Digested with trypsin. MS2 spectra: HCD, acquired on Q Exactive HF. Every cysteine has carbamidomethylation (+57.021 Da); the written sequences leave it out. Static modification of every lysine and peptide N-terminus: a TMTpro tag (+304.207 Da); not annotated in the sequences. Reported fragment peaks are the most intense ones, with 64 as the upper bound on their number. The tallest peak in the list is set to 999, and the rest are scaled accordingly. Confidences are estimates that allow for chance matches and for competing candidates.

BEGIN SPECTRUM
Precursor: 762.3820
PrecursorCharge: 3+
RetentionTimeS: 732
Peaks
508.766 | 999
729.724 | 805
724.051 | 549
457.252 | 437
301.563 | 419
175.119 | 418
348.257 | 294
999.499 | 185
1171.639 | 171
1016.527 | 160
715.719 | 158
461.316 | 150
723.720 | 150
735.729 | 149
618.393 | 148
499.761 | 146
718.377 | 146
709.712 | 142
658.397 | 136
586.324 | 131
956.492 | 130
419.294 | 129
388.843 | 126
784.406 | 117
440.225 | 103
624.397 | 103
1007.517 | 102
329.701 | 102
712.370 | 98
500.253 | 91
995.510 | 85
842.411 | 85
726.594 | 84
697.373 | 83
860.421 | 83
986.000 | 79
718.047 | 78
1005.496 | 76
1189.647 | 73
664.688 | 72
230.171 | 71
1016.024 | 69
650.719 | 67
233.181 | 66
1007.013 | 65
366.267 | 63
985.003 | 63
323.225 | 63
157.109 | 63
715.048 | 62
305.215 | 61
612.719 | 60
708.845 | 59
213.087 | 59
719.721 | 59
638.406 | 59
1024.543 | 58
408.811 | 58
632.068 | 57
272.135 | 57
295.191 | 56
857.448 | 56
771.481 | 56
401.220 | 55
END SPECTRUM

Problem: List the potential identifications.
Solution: RQS[Phospho]LTSPDSQSTRPANR
Est. probability: 0.95

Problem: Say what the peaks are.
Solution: 175.119 = y1 +R, 457.252 = y4 +PAN, 401.220 = y7++ +STR, 1016.527 = y9 +SQ, 508.766 = y9++, 708.845 = y13++, 461.316 = b1 +R, 295.191 = b2++ +Q, 157.109 = y1-H2O, 272.135 = y2-NH3, 440.225 = y4-NH3, 697.373 = y6-NH3, 784.406 = y7-NH3, 999.499 = y9-NH3, 499.761 = y9-H2O++, 500.253 = y9-NH3++, 658.397 = b3-H3PO4, 329.701 = b3-H3PO4++, 771.481 = b4-H3PO4, 1171.639 = b8-H3PO4, 586.324 = b8-H3PO4++, 729.724 = p-H3PO4+++, 213.087 = int(PD), 305.215 = tag ion

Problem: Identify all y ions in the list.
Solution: y1, y4, y7, y9 and y13.

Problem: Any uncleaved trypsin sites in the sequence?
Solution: Missed cleavages: 1; C-terminal to R1.